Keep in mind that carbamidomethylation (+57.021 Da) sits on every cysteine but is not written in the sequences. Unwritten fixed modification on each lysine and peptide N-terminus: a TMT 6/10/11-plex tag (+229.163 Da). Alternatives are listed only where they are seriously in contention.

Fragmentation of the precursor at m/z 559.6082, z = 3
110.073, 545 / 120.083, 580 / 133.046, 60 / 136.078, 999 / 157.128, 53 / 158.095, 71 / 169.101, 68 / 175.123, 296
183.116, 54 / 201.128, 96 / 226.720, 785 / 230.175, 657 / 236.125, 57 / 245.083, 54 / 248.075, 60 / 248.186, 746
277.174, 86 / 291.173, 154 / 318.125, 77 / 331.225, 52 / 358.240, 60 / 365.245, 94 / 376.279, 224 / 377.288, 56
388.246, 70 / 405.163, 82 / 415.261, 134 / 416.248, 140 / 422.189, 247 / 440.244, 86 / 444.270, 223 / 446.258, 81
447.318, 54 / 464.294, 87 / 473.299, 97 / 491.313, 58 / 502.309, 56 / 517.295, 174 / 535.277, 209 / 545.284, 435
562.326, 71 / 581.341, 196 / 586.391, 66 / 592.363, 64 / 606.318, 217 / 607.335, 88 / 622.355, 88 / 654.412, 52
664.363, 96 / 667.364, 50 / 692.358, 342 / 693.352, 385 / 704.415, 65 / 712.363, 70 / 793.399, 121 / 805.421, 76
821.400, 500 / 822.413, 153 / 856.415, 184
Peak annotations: 120.083 is imm. F; 133.046 is imm. C(cam); 136.078 is imm. Y; 158.095 is y1-NH3; 175.123 is y1; 183.116 is int(IS-H2O); 201.128 is int(IS); 230.175 is cleaved tag; 248.075 is int(SC); 318.125 is y2-NH3; 388.246 is a2; 405.163 is y3-NH3; 416.248 is b2; 422.189 is y3; 517.295 is a3; 535.277 is y4; 545.284 is b3; 606.318 is y5; 664.363 is a4; 692.358 is b4; 693.352 is y6; 793.399 is a5; 821.400 is b5; 822.413 is b5 M+1; 856.415 is y7
Assignment: GEEFEYSAISCR
Assignment confidence: very strong
PTMs: only the fixed ones
Calculated mass: 1675.7715 Da
Matched intensity: 57%
Bond coverage: 9 of 11
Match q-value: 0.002

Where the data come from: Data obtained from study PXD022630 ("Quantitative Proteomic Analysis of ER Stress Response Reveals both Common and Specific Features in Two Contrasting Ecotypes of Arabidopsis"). Sample from Arabidopsis thaliana. Experimental condition: material: whole seedlings. The proteins were cleaved with trypsin. Tandem mass spectra were obtained on Q Exactive by means of HCD fragmentation.